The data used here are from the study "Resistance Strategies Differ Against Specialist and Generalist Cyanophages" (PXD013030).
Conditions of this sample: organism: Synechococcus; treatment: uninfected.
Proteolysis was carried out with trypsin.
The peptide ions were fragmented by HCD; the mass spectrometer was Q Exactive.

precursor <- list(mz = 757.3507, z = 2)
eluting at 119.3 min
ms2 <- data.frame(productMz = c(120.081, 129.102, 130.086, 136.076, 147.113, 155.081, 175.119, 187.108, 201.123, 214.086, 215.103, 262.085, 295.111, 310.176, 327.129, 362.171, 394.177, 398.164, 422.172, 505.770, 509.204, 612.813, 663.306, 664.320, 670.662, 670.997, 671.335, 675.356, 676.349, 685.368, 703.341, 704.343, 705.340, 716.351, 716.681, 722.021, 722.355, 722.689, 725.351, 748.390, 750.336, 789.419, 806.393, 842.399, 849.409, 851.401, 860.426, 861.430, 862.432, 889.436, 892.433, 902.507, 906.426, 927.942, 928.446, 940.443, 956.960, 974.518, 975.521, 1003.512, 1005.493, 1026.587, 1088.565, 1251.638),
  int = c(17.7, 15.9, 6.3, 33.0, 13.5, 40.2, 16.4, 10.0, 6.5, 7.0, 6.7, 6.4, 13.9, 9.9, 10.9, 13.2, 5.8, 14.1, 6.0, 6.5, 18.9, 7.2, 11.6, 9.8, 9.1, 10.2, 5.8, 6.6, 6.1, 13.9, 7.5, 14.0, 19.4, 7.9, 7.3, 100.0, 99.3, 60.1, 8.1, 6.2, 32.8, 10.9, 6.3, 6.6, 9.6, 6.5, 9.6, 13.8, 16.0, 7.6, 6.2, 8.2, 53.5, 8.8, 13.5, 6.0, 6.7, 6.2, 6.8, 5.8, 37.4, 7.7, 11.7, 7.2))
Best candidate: DVFM[Oxidation]VGVSGSTENR (prob. 99%)
Molecular formula: C62H100N18O24S; Intensity explained: 25%; Bonds covered: 8 of 13; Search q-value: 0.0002; Residues whose order the peaks leave open: D1-V2, G9-N13
Labelled peaks: 175.12 (y1) | 663.31 (y6) | 750.34 (y7) | 849.41 (y8) | 906.43 (y9) | 1005.49 (y10) | 215.10 (b2) | 362.17 (b3) | 509.20 (b4) | 851.40 (b8) | 187.11 (a2) | 725.35 (precursor-CH4SO++) | 394.18 (VFM[Oxidation] internal) | 120.08 (Imm-F)
Probably co-isolated: C[Carbamidomethyl]TYGELNASQLTR (2+), giving 262.09 (b2) | 789.42 (y7) | 902.51 (y8) | 1088.57 (y10) | 1251.64 (y11)